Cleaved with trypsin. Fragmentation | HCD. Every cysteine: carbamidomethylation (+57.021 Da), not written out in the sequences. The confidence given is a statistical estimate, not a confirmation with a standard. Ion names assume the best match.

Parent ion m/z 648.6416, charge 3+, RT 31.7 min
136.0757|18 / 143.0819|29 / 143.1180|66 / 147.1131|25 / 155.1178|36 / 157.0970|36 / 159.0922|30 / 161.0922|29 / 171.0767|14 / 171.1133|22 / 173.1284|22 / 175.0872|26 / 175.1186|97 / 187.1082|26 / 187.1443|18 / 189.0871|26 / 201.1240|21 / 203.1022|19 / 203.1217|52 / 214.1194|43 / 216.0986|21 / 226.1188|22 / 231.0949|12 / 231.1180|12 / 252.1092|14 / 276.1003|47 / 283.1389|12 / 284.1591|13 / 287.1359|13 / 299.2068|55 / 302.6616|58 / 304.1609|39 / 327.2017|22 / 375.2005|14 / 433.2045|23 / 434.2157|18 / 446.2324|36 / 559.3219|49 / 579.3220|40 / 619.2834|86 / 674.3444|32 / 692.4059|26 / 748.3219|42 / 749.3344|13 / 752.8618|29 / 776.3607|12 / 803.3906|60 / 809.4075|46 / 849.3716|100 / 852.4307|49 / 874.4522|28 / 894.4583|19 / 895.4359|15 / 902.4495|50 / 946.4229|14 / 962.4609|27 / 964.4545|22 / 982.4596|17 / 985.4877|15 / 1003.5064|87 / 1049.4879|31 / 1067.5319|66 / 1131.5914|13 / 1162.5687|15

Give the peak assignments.
* 159.0922 = W immonium
* 161.0922 = a2+
* 171.0767 = b2-H2O+
* 175.1186 = y1+
* 189.0871 = b2+
* 284.1591 = b3-H2O+
* 287.1359 = y2-NH3+
* 304.1609 = y2+
* 433.2045 = y3+
* 619.2834 = y4+
* 748.3219 = y5+
* 849.3716 = y6+
* 895.4359 = b8+
* 962.4609 = y7+
* 964.4545 = b9-H2O+
* 982.4596 = b9+
* 1049.4879 = y8+
* 1162.5687 = y9+

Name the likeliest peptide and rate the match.
1. STLDNHNLSITEWEER (prob. 0.99)
Likely also present: GVGIISDGNKTVEDIAAER (3+, m/z 648.67): b2+ 157.0970, b3+ 214.1194, b4+ 327.2017, y3+ 375.2005, y4+ 446.2324, y5+ 559.3219, y6+ 674.3444, y7+ 803.3906, y9+ 1003.5064